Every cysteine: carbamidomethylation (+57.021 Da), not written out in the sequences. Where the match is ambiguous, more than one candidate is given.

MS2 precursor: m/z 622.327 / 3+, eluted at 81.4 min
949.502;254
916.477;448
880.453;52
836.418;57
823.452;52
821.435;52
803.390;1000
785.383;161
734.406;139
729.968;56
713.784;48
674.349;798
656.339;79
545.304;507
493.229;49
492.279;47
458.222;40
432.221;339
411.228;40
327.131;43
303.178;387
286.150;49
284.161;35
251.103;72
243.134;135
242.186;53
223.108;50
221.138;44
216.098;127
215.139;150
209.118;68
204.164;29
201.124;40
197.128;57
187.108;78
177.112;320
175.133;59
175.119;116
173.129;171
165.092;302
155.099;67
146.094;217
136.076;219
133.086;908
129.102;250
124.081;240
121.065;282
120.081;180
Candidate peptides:
  LKSYLESQLEELEQR: 99%
Theoretical neutral mass: 1863.9578 Da | Matched intensity: 59% | Bond coverage: 11 of 14 | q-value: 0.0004 | Precursor neutral mass: 1863.959 Da | Order not shown by the fragments: L1-K2, S3-Y4, L5-E6
Matched peaks: y1 at 175.12, y2 at 303.18, y3 at 432.22, y4 at 545.30, y5 at 674.35, y6 at 803.39, y7 at 916.48, b2 at 242.19, b4 at 492.28, b6 at 734.41, b7 at 821.44, b7^2 at 411.23, b8 at 949.50, y2-NH3 at 286.15, y5-H2O at 656.34, y6-H2O at 785.38, internal LE-CO at 215.14, internal SQ at 216.10, internal SY-CO at 223.11, internal LE at 243.13, internal SY at 251.10, internal LESQ at 458.22, internal SYLE at 493.23, imm Y at 136.08

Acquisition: Proteins were subjected to digestion with trypsin. Measured on Q Exactive (HCD).